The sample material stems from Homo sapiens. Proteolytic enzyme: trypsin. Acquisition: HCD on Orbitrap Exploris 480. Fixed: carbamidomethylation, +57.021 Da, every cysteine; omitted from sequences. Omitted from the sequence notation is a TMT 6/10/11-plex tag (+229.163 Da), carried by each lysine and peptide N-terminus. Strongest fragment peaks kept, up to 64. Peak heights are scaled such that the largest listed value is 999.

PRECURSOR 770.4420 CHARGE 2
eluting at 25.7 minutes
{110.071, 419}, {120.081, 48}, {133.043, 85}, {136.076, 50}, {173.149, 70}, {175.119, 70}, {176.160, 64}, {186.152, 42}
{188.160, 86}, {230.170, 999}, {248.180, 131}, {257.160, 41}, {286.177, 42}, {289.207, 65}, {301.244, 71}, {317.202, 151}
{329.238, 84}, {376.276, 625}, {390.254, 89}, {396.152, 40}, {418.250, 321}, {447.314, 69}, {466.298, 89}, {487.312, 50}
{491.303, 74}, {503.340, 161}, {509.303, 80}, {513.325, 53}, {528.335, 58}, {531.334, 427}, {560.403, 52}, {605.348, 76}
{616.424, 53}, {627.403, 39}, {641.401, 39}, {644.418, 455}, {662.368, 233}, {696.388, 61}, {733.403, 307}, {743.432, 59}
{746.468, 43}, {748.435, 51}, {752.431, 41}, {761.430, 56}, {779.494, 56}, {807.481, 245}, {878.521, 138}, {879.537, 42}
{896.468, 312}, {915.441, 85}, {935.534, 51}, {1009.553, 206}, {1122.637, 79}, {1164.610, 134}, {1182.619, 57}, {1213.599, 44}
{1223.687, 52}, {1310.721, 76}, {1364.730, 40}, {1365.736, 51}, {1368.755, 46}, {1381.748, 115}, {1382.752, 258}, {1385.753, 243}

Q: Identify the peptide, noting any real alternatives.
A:
- STILYAGNDK - 0.99

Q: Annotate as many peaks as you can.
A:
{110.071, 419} [unassigned], {120.081, 48} [unassigned], {133.043, 85} [unassigned], {136.076, 50} [immonium Y], {173.149, 70} [unassigned], {175.119, 70} [unassigned], {176.160, 64} [unassigned], {186.152, 42} [unassigned]
{188.160, 86} [unassigned], {230.170, 999} [tag ion], {248.180, 131} [unassigned], {257.160, 41} [unassigned], {286.177, 42} [unassigned], {289.207, 65} [a1], {301.244, 71} [unassigned], {317.202, 151} [b1]
{329.238, 84} [unassigned], {376.276, 625} [y1], {390.254, 89} [a2], {396.152, 40} [unassigned], {418.250, 321} [b2], {447.314, 69} [unassigned], {466.298, 89} [unassigned], {487.312, 50} [unassigned]
{491.303, 74} [y2], {503.340, 161} [a3], {509.303, 80} [unassigned], {513.325, 53} [b3-H2O], {528.335, 58} [unassigned], {531.334, 427} [b3], {560.403, 52} [unassigned], {605.348, 76} [y3]
{616.424, 53} [a4], {627.403, 39} [unassigned], {641.401, 39} [unassigned], {644.418, 455} [b4], {662.368, 233} [y4], {696.388, 61} [unassigned], {733.403, 307} [y5], {743.432, 59} [unassigned]
{746.468, 43} [unassigned], {748.435, 51} [unassigned], {752.431, 41} [unassigned], {761.430, 56} [unassigned], {779.494, 56} [unassigned], {807.481, 245} [b5], {878.521, 138} [b6], {879.537, 42} [unassigned]
{896.468, 312} [y6], {915.441, 85} [unassigned], {935.534, 51} [b7], {1009.553, 206} [y7], {1122.637, 79} [y8], {1164.610, 134} [b9], {1182.619, 57} [unassigned], {1213.599, 44} [unassigned]
{1223.687, 52} [y9], {1310.721, 76} [unassigned], {1364.730, 40} [unassigned], {1365.736, 51} [unassigned], {1368.755, 46} [unassigned], {1381.748, 115} [unassigned], {1382.752, 258} [unassigned], {1385.753, 243} [unassigned]

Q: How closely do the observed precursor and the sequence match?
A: From the calculated m/z, 770.4428, an error of -1.0 ppm follows.

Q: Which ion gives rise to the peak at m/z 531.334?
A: m/z 531.334 is identified as b3, representing the first 3 residues (STI), charge 1+.